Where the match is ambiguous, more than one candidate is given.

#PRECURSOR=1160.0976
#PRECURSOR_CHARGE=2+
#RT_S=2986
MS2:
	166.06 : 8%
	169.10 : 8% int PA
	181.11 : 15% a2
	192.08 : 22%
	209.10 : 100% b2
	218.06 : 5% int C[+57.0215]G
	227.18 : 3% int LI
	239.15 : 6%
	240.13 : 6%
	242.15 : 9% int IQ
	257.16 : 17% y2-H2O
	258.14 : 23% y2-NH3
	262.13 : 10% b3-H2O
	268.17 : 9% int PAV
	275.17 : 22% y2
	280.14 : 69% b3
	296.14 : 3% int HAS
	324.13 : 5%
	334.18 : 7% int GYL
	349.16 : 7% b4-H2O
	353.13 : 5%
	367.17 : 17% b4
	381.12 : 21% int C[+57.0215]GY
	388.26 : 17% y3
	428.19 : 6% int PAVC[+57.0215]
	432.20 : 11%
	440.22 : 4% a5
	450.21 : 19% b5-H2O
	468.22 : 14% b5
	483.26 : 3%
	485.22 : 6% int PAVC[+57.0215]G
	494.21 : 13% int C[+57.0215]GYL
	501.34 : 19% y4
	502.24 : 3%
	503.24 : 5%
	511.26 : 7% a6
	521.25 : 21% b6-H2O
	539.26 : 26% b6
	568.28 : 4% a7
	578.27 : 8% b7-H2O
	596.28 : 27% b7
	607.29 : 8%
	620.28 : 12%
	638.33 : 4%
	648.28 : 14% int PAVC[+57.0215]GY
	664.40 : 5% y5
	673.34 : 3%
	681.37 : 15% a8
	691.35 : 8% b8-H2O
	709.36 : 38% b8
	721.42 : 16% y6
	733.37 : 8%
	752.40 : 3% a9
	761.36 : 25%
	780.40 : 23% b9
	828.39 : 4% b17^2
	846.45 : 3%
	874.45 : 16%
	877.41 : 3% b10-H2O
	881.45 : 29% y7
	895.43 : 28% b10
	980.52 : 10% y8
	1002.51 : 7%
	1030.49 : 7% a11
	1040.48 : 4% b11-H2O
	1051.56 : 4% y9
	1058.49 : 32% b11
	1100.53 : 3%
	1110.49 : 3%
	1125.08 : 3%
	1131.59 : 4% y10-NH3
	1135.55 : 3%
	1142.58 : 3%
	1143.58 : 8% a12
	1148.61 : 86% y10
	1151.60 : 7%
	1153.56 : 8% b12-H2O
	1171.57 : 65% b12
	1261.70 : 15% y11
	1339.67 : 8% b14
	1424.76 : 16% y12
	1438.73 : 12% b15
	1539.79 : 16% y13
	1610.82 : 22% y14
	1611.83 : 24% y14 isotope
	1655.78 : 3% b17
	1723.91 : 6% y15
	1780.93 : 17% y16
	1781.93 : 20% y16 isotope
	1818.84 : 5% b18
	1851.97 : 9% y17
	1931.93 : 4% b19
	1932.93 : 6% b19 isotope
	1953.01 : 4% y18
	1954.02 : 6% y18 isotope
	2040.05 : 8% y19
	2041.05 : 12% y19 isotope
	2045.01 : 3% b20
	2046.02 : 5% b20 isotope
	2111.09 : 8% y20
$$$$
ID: AHASTAGLADYLPAVC[+57.0215]GYLIQK
Reliability: 99%
Mods: carbamidomethylation on C16; Theoretical neutral mass: 2318.1729 Da; Precursor error: +3.3 ppm; Matched intensity: 87%; From protein: Phosphoglycerate kinase (pgk, A3DBQ0); Residues whose order the peaks leave open: A1-H2, Q21-K22

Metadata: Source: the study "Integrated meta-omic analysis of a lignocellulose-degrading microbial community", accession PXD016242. The peptides come from proteins digested with trypsin. Fragment spectra were generated by HCD and measured on Q Exactive.